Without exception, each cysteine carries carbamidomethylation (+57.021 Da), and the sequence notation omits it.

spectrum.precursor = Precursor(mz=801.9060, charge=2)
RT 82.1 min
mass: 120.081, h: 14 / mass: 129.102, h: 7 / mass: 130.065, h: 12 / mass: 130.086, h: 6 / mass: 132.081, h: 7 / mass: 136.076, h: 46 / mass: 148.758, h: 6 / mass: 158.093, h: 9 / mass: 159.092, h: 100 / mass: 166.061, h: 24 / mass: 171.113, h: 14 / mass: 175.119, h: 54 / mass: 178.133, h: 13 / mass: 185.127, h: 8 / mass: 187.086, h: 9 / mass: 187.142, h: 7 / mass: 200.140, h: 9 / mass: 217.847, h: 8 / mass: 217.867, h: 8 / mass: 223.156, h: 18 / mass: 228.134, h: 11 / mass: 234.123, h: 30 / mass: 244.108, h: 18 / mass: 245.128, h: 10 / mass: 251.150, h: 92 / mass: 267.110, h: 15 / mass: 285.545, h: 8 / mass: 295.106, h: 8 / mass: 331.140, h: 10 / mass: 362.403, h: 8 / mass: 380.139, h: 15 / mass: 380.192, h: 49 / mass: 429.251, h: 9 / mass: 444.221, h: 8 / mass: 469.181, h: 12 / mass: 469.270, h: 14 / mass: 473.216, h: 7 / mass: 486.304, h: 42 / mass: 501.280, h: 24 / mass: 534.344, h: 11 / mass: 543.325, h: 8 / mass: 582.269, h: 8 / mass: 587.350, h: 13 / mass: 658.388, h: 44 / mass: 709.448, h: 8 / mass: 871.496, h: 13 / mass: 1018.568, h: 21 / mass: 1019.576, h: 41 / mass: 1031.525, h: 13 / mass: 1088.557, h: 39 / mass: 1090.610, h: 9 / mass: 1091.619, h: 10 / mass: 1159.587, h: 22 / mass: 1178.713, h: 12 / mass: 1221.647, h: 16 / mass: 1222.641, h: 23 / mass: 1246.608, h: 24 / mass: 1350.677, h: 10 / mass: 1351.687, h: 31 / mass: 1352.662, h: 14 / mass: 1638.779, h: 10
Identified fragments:
- imm. W, 159.092
- y1, 175.119
- y6, 658.388
- y4, 486.304
- y10, 1088.557
- y12, 1246.608
- y11, 1159.587
- y4-NH3, 469.270
- b2, 171.113
- y8, 871.496
- y5, 587.350
- y9, 1031.525
- internal GWS, 331.140
- y1-NH3, 158.093
- b4, 444.221
Hits:
  IGWSAGCNVATPTIR (prob. 99%)
Modified residues: only the fixed ones
Formula: C69H111N21O21S
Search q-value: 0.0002
Taxon: Proteus mirabilis
Cleavage: one end was not made by the enzyme
Order taken from the database: I1-G2, N8-V9, P12-I14

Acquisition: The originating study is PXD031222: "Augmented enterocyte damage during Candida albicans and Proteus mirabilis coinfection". The study's record names Candida albicans and Proteus mirabilis HI4320. Conditions of this sample: strain: HI4320; medium: KBM cell culture medium; treatment: none (unconditioned medium); time: 5 h. Proteins were subjected to digestion with trypsin. Instrument for these spectra: Q Exactive HF.